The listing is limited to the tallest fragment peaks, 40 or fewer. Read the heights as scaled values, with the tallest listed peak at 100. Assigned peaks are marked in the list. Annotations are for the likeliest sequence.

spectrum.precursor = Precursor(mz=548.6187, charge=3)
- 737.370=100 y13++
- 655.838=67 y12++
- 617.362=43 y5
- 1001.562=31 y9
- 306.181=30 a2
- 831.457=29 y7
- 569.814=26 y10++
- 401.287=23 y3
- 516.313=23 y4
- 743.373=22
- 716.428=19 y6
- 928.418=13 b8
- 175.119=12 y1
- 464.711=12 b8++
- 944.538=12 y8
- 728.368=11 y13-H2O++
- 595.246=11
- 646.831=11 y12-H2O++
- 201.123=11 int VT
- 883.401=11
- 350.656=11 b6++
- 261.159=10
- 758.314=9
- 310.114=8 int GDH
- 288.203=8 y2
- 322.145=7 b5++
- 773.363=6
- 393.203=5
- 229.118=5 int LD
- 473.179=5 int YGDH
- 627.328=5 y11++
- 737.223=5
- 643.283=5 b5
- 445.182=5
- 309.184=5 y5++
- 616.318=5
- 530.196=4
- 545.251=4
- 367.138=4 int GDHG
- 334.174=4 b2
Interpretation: (cam)-LYGDHGLDVTDLIR [80%]
Observed mass: 1642.834 Da

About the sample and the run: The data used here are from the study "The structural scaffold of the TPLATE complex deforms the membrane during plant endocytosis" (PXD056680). The origin of the sample is Arabidopsis thaliana. The proteins underwent trypsin digestion.